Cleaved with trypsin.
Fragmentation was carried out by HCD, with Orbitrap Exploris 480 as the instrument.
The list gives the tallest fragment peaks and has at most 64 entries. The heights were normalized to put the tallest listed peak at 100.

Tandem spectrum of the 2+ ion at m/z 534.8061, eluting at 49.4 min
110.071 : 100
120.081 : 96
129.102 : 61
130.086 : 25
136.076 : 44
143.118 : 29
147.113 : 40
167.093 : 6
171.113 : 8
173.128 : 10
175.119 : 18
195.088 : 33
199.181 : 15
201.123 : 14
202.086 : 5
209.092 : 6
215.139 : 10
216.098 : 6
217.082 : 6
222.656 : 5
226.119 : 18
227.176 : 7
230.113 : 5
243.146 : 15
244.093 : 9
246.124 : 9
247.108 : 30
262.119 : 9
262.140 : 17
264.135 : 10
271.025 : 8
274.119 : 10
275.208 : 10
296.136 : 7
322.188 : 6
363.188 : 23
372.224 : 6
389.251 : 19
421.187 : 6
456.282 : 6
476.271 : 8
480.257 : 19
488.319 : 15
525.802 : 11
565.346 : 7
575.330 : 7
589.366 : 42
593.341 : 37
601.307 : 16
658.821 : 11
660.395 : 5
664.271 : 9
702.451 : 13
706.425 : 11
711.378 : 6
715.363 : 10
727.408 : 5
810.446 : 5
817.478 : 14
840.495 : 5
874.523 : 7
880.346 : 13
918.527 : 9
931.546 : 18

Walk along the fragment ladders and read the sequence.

For precursor m/z 534.8061 and charge 2+: neutral mass 1067.598 Da.

y series, read from the C-terminus, starting from water plus a proton (19.018):
y1 147.113: +128.095 = K
y2 262.140: +115.027 = D
y3 363.188: +101.048 = T
y4 476.271: +113.083 = L/I
y6 660.395: +184.124 = a gap, perhaps A + L/I
y8 874.523: +214.128 = a gap, perhaps L/I + T
y9 931.546: +57.023 = G
The last y ion falls 137.06 short of MH+, which corresponds to H

The b ladder begins at 1.007 (a proton) and is read from the N-terminus:
b2 195.088: +194.081 = a gap, perhaps G + H
b3 296.136: +101.048 = T
b5 480.257: +184.121 = a gap, perhaps A + L/I
b6 593.341: +113.084 = L/I
b7 706.425: +113.084 = L/I
From the final b ion to the whole peptide (MH+ minus water): 344.17 = a stretch that the mass alone does not identify

Joining the ladders at b 296.136 and y 660.395: 113.08 = L/I
Joining the ladders at b 480.257 and y 660.395: 71.04 = A

The matched sequence, HGTLALITDK, has a theoretical mass of 1067.598 Da. The mass differences alone cannot distinguish L from I.

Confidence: 99%
Assignments:
immonium H	110.071
y(1)-H2O	129.102
y(1)-NH3	130.086
y(1)	147.113
a(2)	167.093
b(2)	195.088
y(2)	262.140
b(3)	296.136
y(6)-NH3(2+)	322.188
y(3)	363.188
y(4)	476.271
b(5)	480.257
precursor-H2O(2+)	525.802
a(6)	565.346
b(6)-H2O	575.330
b(6)	593.341
y(6)	660.395
b(7)	706.425
y(8)	874.523
y(9)	931.546